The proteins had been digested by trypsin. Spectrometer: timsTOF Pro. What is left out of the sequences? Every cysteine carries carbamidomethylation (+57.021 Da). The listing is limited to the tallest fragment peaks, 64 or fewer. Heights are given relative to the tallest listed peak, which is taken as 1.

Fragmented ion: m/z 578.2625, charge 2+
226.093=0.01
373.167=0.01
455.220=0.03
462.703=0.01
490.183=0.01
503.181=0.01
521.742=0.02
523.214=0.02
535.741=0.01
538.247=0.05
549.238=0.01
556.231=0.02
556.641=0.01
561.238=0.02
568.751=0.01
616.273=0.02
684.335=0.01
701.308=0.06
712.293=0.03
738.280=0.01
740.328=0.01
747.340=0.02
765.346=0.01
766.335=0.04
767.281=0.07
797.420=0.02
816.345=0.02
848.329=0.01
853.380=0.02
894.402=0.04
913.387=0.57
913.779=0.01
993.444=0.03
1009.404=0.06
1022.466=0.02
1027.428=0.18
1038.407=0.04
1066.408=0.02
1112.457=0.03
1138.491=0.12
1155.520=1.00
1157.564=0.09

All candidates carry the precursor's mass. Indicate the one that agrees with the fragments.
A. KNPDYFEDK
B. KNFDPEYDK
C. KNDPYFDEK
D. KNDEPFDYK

Option: A; peptide: KNPDYFEDK. b and y ions that find a matching peak: 8 for A, 4 for B, 6 for C and 2 for D.

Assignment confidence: 0.99
Peak assignments:
373.167,y3-H2O
455.220,b4
523.214,internal PDYF
538.247,y4
701.308,y5
747.340,b6-H2O
765.346,b6
767.281,internal PDYFED
816.345,y6
894.402,b7
913.387,y7
1027.428,y8
1155.520,p